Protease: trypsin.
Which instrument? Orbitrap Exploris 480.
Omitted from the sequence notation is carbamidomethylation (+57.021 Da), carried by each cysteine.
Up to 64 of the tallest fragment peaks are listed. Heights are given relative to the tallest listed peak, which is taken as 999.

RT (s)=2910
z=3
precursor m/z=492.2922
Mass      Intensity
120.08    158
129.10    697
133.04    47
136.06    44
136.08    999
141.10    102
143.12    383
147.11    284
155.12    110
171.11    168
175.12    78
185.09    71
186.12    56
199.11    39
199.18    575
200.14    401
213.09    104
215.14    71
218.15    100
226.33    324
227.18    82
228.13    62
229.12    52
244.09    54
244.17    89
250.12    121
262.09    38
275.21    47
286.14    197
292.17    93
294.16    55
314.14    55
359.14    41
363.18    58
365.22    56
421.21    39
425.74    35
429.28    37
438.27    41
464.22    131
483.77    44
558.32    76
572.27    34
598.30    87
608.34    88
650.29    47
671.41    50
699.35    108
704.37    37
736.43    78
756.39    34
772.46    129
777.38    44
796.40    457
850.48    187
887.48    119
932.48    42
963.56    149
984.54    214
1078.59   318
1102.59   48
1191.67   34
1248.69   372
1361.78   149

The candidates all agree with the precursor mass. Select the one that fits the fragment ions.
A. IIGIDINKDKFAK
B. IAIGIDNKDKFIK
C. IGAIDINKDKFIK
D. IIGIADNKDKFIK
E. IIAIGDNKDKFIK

Pick A, IIGIDINKDKFAK.

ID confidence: 99%
Interpreted peaks: {"imm(F)": 120.08, "y1-H2O": 129.10, "y1": 147.11, "a2": 199.18, "y2-H2O": 200.14, "y2": 218.15, "b2": 227.18, "internal GID": 286.14, "y3": 365.22, "y7^2": 425.74, "y5": 608.34, "y6": 736.43, "y7": 850.48, "y8": 963.56, "y9": 1078.59, "y10": 1191.67, "y11": 1248.69, "y12": 1361.78}